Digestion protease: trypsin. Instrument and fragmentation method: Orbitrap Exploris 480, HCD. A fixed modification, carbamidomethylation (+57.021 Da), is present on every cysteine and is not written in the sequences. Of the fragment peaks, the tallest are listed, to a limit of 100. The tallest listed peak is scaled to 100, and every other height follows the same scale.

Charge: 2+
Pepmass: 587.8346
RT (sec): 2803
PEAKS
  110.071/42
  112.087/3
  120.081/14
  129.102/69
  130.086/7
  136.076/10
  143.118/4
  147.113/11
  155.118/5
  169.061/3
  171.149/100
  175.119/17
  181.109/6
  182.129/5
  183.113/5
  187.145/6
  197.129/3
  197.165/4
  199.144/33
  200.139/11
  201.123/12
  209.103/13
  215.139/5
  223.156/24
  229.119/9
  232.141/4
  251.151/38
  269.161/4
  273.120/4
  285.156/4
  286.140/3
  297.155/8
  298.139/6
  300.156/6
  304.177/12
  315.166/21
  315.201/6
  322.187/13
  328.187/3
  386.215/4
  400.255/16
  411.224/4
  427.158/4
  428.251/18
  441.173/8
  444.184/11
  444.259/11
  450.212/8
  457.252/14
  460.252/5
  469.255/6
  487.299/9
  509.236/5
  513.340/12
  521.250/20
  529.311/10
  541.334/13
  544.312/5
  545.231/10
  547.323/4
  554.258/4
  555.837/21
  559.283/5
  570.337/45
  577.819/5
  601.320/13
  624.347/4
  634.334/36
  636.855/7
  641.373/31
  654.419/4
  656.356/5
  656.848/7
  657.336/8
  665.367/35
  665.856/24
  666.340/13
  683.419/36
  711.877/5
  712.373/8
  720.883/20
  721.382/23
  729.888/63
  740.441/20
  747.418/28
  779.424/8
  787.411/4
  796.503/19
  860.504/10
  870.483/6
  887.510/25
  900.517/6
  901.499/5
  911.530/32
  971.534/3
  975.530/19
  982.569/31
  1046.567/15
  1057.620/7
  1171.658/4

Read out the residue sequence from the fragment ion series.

In neutral form, the 2+ precursor at m/z 587.8346 has a mass of 1173.655 Da.

Start at 19.018 (water plus a proton) and follow the y series from the C-terminus:
y1 175.119: +156.101 = R
y2 232.141: +57.022 = G
y4 450.212: +218.071 = a gap that may be A + M(+15.99), or M + S (this step gives no order)
y5 521.250: +71.038 = A
y6 634.334: +113.084 = L/I
y7 747.418: +113.084 = L/I
y8 860.504: +113.086 = L/I
y9 975.530: +115.026 = D
y10 1046.567: +71.037 = A
Between the last y ion and the whole peptide (MH+): 128.09 = K

With a proton (1.007) as the starting point, the b ladder from the N-terminus reads:
b2 200.139: +199.132 = a gap that may be A + K (this step gives no order)
b3 315.166: +115.027 = D
b4 428.251: +113.085 = L/I
b5 541.334: +113.083 = L/I
b6 654.419: +113.085 = L/I

From these steps alone: KADLLLA<218.071>GR. Each L may be isoleucine.

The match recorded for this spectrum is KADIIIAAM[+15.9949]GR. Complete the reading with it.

218.071 Da is AM[+15.9949], whose residues add up to 218.073.
Whole peptide: calculated 1173.654 Da, measured 1173.655.

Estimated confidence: near certain
Peak identities: 112.087 (Imm-R-NH3) | 175.119 (y1) | 182.129 (b2-H2O) | 183.113 (b2-NH3) | 200.139 (b2) | 232.141 (y2) | 297.155 (b3-H2O) | 298.139 (b3-NH3) | 315.166 (b3) | 386.215 (y4-CH4SO) | 400.255 (a4) | 411.224 (b4-NH3) | 428.251 (b4) | 450.212 (y4) | 457.252 (y5-CH4SO) | 513.340 (a5) | 521.250 (y5) | 541.334 (b5) | 555.837 (precursor-CH4SO^2) | 570.337 (y6-CH4SO) | 634.334 (y6) | 654.419 (b6) | 683.419 (y7-CH4SO) | 747.418 (y7) | 796.503 (y8-CH4SO) | 860.504 (y8) | 911.530 (y9-CH4SO) | 975.530 (y9) | 982.569 (y10-CH4SO) | 1046.567 (y10)